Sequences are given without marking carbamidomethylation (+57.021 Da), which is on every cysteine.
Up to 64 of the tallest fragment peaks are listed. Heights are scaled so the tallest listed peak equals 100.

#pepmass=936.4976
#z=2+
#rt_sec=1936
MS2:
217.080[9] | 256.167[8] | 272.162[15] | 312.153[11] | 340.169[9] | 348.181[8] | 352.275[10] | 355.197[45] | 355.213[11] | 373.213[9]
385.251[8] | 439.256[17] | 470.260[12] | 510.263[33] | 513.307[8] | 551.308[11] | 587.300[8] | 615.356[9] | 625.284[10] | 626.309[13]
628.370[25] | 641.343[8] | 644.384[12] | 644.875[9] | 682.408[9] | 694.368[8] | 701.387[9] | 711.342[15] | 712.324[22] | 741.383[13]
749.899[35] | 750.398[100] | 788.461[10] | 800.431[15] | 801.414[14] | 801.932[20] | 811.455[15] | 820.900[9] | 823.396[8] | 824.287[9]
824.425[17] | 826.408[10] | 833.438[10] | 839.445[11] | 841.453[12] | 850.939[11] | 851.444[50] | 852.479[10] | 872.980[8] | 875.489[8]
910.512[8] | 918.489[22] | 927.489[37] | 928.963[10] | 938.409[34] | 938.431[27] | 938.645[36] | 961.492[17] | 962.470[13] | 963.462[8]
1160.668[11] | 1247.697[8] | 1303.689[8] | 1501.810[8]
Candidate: AVTTPVIEVHISNTYAR isolated at M+1 - 75% / AVTTPVIEVHISN(deam)TYAR - 15%
Protein match: 3-dehydroquinate dehydratase (aroQ, A0A1G5JFZ9)
Labelled peaks (top candidate):
  510.26 y4
  711.34 y6
  824.43 y7
  961.49 y8
  701.39 y12^2
  749.90 y13^2
  800.43 y14^2
  850.94 y15^2
  272.16 b3
  373.21 b4
  470.26 b5
  682.41 b7
  811.46 b8
  910.51 b9
  1160.67 b11
  1247.70 b12
  741.38 y13-NH3^2
  355.20 b4-H2O
  551.31 b6-H2O
  615.36 b12-H2O^2
  927.49 precursor-NH3^2
  439.26 int PVIE
  750.40 y13^2 iso1
  851.44 y15^2 iso1

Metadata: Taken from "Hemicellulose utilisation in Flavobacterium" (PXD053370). The sample was sourced from Flavobacterium sp. F52. Experimental condition: strain: DSM2064 (UW101); material: whole cells; medium: minimal A medium with xyloglucan. The protease here was trypsin. Acquisition instrument: Orbitrap Fusion.